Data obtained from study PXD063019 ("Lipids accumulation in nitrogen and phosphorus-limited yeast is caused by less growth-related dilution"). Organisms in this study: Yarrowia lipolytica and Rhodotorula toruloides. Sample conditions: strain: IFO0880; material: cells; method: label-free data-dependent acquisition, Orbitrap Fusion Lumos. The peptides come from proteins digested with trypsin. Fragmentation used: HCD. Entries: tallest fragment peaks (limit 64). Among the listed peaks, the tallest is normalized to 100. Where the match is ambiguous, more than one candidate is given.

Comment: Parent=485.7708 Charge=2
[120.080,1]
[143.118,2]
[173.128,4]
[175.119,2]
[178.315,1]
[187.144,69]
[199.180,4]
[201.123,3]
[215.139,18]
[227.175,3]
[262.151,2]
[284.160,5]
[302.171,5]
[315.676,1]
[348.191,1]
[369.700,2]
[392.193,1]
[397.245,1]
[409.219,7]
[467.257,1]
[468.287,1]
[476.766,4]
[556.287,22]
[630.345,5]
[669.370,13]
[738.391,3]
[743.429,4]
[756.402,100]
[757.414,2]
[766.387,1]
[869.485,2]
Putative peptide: TLSLFFSR
Estimated confidence: 0.99
Modifications: none
Precursor mass error: -1.4 ppm
Bonds covered: 7 of 7
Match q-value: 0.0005
Stretches of unproven order: none
Annotated peaks: immonium F at 120.080, internal LS-CO at 173.128, y1 at 175.119, a2 at 187.144, internal LS at 201.123, b2 at 215.139, y2 at 262.151, b3-H2O at 284.160, b3 at 302.171, internal SLF at 348.191, y6-H2O(2+) at 369.700, y3-NH3 at 392.193, b4-H2O at 397.245, y3 at 409.219, parent-H2O(2+) at 476.766, y4 at 556.287, y5 at 669.370, y6-H2O at 738.391, y6 at 756.402, y7 at 869.485